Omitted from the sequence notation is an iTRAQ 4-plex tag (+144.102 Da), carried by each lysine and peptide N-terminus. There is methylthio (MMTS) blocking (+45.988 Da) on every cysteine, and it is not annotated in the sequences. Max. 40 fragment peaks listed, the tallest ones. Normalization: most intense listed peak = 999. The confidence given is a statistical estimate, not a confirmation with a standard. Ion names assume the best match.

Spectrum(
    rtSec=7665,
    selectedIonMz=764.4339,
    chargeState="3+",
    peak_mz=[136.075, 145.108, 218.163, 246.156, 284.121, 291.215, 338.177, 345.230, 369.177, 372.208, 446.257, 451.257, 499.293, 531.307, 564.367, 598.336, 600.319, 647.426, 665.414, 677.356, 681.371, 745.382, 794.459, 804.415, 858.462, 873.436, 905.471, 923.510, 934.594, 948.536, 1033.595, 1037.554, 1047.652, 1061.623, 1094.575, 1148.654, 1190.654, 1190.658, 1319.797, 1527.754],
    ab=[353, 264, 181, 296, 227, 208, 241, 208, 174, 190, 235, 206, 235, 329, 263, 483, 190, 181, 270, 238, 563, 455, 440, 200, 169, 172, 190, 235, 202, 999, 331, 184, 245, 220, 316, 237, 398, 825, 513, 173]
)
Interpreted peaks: cleaved tag (145.108) | a1 (218.163) | b1 (246.156) | y1 (291.215) | b2 (345.230) | b4 (499.293) | b8 (873.436) | y6 (934.594) | y10 (1319.797)
Ranking:
#1 TVPGESSAVGNTILQVFRK: 0.90
PTMs: only the fixed ones
Explained intensity: 19%
Bonds covered: 7 of 18
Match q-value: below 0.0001
Precursor neutral mass: 2290.280 Da
Residues whose order the peaks leave open: P3-G4, E5-A8, G10-I13, L14-R18

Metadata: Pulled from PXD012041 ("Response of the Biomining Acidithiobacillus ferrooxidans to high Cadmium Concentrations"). In terms of species, the sample is from Acidithiobacillus ferrooxidans ATCC 53993. Conditions of this sample: strain: ATCC 53993; material: cells; itraq mix: control (114), adapted to 100 mM CdSO4 (115), 60 min shock in 75 mM CdSO4 (116). The digestion used trypsin. Mass spectrometer used: TripleTOF 5600.